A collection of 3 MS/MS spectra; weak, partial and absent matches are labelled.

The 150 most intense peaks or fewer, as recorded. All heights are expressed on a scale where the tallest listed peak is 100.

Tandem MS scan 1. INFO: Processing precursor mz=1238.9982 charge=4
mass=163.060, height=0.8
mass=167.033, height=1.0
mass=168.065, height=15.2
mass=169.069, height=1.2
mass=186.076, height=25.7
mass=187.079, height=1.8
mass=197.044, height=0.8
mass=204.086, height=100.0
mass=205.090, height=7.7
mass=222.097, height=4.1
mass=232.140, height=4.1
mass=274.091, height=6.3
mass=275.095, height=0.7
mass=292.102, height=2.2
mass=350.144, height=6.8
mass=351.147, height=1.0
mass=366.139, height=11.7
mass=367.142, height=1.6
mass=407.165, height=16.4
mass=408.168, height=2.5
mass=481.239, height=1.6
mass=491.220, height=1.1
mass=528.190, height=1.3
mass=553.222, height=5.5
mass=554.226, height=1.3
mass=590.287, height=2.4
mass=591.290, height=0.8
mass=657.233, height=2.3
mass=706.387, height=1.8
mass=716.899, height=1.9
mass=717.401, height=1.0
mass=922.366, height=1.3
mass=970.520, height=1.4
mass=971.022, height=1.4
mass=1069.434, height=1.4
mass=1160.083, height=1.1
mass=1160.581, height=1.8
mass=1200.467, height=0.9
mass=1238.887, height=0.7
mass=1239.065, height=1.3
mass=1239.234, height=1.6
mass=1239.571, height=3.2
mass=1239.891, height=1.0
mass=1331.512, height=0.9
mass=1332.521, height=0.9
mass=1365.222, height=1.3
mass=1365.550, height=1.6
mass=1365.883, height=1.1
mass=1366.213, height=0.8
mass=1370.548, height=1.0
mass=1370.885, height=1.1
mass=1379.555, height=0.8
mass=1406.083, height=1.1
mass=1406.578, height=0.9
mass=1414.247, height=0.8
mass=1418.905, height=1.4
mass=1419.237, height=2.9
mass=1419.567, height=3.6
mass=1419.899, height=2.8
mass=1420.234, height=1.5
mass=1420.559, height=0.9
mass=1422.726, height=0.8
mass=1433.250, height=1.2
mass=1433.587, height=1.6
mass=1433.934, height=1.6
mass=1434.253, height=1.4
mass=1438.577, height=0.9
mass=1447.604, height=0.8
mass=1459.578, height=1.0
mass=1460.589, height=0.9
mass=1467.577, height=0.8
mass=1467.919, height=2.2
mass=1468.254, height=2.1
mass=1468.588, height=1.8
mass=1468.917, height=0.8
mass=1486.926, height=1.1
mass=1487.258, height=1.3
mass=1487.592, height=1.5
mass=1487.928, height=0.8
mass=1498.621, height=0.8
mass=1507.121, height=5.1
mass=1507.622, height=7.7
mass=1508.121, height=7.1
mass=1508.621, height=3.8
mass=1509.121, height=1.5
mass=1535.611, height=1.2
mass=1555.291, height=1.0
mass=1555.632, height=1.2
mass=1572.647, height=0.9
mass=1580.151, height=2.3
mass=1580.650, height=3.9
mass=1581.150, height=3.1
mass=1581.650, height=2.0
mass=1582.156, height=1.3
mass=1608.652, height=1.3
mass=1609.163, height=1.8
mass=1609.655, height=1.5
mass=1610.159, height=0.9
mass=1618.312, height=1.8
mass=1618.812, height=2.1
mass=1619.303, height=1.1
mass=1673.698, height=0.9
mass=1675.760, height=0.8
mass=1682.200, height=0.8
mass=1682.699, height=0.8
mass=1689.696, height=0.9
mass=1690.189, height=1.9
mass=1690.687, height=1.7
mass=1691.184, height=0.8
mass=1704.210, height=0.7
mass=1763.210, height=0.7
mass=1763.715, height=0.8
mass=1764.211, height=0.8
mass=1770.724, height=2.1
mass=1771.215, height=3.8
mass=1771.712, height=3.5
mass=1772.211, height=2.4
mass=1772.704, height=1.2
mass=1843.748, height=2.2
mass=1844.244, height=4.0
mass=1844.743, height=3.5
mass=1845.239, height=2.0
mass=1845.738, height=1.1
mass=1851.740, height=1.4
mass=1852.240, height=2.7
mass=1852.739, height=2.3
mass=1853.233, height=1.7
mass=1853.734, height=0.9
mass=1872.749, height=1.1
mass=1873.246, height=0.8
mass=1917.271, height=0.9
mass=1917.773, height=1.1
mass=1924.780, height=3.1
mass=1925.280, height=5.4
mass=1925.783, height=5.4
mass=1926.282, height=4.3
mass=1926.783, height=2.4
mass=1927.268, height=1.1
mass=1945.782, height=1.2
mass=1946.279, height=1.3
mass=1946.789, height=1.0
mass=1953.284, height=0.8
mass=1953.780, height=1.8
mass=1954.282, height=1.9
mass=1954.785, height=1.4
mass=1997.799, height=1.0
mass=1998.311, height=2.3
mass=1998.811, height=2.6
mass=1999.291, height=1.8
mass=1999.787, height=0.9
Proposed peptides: not identified

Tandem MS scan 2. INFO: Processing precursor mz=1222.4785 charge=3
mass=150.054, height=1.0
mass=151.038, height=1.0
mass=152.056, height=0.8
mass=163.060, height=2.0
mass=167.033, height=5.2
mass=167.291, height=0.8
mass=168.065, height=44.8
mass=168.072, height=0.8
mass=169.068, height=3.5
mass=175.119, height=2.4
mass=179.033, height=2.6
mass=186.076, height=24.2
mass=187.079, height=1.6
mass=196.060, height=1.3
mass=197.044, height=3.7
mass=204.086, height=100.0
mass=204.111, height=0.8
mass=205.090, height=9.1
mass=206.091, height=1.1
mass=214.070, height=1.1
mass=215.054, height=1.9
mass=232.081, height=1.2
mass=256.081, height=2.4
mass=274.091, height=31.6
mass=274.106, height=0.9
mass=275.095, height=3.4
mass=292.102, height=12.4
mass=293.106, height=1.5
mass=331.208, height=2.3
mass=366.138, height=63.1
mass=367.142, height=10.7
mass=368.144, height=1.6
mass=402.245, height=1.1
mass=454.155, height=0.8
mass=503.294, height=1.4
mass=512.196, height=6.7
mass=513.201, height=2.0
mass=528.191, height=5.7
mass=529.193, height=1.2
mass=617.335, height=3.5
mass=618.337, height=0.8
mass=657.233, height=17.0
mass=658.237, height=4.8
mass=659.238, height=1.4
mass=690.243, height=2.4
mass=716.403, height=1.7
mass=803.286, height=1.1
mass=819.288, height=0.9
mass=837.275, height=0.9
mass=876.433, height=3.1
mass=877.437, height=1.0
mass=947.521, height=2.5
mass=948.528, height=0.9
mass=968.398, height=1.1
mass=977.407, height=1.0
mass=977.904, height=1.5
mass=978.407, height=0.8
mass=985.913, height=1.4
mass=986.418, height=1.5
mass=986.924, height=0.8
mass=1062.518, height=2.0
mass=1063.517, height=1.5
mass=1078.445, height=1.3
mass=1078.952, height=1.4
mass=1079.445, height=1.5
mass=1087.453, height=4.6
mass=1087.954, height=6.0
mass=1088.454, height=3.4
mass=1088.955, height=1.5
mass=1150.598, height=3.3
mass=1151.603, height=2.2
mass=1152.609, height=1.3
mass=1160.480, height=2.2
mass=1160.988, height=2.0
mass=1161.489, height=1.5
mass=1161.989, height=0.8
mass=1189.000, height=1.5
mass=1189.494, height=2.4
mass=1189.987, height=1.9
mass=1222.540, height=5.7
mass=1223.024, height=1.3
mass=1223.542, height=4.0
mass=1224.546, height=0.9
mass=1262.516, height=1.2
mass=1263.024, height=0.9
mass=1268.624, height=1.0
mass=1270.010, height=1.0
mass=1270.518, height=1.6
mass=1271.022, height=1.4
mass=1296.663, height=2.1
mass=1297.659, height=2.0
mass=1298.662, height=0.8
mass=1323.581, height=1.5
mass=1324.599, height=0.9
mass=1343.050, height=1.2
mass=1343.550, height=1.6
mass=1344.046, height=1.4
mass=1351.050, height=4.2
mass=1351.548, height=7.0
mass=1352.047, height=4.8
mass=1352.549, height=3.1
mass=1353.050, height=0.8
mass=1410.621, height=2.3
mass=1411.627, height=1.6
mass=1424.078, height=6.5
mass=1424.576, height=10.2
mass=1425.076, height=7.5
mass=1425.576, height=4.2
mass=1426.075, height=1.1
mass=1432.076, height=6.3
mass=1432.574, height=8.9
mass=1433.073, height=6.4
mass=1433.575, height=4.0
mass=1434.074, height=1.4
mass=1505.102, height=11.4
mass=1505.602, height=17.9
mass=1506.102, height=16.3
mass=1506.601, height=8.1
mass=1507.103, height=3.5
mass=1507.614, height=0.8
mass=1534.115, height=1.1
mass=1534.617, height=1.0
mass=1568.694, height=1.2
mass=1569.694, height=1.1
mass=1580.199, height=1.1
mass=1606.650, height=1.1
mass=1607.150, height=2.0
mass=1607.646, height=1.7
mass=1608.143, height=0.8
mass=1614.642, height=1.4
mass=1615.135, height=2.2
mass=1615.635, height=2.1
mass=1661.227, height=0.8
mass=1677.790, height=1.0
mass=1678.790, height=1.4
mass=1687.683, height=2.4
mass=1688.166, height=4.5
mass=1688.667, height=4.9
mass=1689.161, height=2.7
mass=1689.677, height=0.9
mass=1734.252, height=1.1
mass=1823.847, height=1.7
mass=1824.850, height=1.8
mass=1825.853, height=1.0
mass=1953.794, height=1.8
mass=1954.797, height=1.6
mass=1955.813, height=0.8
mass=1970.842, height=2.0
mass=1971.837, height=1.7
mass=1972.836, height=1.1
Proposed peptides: {"QC(cam)NGTATC(cam)WC(cam)VNTAGVR, glycosylated (about 1711 Da of glycan, composition uncertain)": 0.90}
Annotation: y1 +R 175.119, y3 +GV 331.208, y4 +A 402.245, y5 +T 503.294, y6 +N 617.335, y7 +V 716.403, y8 +C(cam) 876.433, y9 +W 1062.518, y11 +TC(cam) 1323.581, ox HexNAc-2H2O 168.065, ox HexNAc-H2O 186.076, ox HexNAc 204.086, ox NeuAc-H2O 274.091, ox NeuAc 292.102, ox HexHexNAc 366.138, ox Hex2HexNAc 528.191, ox HexHexNAcNeuAc 657.233, Y4++ 1343.050, Y5++ 1424.078, ox HexNAc-2H2O iso1 169.068, ox HexNAc-H2O iso1 187.079, ox HexNAc iso1 205.090, ox HexNAc iso2 206.091, ox NeuAc-H2O iso1 275.095, ox NeuAc iso1 293.106, ox HexHexNAc iso1 367.142, ox HexHexNAc iso2 368.144, ox Hex2HexNAc iso1 529.193, y6 iso1 618.337, ox HexHexNAcNeuAc iso1 658.237, ox HexHexNAcNeuAc iso2 659.238, y8 iso1 877.437, y9 iso1 1063.517, Y4++ iso1 1343.550, Y4++ iso2 1344.046, Y5++ iso1 1424.576, Y5++ iso2 1425.076, Y5++ iso3 1425.576

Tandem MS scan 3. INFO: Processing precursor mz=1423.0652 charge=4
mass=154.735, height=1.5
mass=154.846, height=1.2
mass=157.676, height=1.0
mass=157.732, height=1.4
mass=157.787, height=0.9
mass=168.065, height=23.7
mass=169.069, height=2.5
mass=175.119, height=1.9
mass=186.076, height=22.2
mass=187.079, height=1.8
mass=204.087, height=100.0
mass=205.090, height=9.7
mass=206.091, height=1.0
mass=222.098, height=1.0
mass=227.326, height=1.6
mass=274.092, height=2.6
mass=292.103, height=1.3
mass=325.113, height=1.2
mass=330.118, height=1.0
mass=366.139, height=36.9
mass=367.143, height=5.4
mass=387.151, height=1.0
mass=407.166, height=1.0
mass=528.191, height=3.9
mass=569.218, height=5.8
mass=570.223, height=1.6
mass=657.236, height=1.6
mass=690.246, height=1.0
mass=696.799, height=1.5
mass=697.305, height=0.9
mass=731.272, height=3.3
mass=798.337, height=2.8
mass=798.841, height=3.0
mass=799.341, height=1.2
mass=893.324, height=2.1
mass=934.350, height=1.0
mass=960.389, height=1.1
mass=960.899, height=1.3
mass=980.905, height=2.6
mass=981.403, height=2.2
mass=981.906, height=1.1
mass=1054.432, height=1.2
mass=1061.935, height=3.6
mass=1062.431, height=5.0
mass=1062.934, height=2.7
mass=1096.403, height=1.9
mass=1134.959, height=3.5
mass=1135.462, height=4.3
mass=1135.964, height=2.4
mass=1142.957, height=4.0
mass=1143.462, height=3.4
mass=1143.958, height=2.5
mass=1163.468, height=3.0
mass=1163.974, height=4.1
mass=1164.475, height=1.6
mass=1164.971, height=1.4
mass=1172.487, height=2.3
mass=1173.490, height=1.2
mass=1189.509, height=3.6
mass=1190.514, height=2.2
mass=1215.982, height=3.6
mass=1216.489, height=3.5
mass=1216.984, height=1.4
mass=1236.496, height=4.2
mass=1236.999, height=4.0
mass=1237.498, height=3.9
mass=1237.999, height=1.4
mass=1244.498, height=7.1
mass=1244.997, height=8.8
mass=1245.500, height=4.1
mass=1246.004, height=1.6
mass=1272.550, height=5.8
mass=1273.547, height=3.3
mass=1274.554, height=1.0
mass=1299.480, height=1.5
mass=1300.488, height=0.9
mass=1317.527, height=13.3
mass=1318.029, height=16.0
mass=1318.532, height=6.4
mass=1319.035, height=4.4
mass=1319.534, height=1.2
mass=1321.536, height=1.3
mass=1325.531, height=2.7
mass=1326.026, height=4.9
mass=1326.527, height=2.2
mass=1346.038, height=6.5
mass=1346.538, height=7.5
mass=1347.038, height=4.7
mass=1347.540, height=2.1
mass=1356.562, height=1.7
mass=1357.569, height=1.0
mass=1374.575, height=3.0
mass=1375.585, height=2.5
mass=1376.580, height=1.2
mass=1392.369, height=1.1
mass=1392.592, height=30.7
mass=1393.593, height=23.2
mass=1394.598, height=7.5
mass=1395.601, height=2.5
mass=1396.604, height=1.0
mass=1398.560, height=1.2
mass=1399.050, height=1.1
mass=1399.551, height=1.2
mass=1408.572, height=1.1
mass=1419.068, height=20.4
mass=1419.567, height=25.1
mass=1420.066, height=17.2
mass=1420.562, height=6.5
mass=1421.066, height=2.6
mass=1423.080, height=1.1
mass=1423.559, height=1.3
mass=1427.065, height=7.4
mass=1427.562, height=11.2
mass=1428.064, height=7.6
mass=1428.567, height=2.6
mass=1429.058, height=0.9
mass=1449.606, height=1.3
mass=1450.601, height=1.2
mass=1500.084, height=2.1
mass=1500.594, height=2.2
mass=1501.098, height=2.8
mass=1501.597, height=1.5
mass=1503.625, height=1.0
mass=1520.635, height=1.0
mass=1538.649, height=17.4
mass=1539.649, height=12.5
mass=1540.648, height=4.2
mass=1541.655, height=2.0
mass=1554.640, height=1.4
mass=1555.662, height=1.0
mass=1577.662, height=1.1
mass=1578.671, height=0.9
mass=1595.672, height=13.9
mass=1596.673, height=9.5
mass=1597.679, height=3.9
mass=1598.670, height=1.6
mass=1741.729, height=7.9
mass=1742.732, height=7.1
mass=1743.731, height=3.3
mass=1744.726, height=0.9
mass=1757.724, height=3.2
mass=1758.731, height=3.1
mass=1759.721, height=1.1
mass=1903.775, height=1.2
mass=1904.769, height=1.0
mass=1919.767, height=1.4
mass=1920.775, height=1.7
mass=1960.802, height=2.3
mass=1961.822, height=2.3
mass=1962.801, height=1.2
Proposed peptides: {"C(cam)EGDVNEC(cam)LSNPC(cam)DPRGTQNC(cam)VQRVNDFHC(cam)EC(cam)R carrying about 1607 Da of N-glycan of unsettled composition": 0.90}
Annotation: y1 +R 175.119, y8++ 569.218, y9 +V 1236.496, y10 +R 1392.592, y10++ 696.799, y11 +Q 1520.635, y16++ 1061.935, b16 1903.775, b23++ 1346.038, y10-H2O 1374.575, b6-H2O 657.236, ox HexNAc-2H2O 168.065, ox HexNAc-H2O 186.076, ox HexNAc 204.087, ox HexHexNAc 366.139, ox Hex2HexNAc 528.191, Y3++++ 1163.468, Y5++++ 1244.498, ox HexNAc-2H2O iso1 169.069, ox HexNAc-H2O iso1 187.079, ox HexNAc iso1 205.090, ox HexNAc iso2 206.091, ox HexHexNAc iso1 367.143, y10++ iso1 697.305, y16++ iso1 1062.431, y16++ iso2 1062.934, y9 iso1 1237.498, b23++ iso1 1346.538, b23++ iso2 1347.038, b23++ iso3 1347.540, y10-H2O iso1 1375.585, y10-H2O iso2 1376.580, y10 iso1 1393.593, y10 iso2 1394.598, y10 iso3 1395.601, b16 iso1 1904.769

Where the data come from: Proteins were proteolysed with trypsin. Fragmentation was carried out by HCD.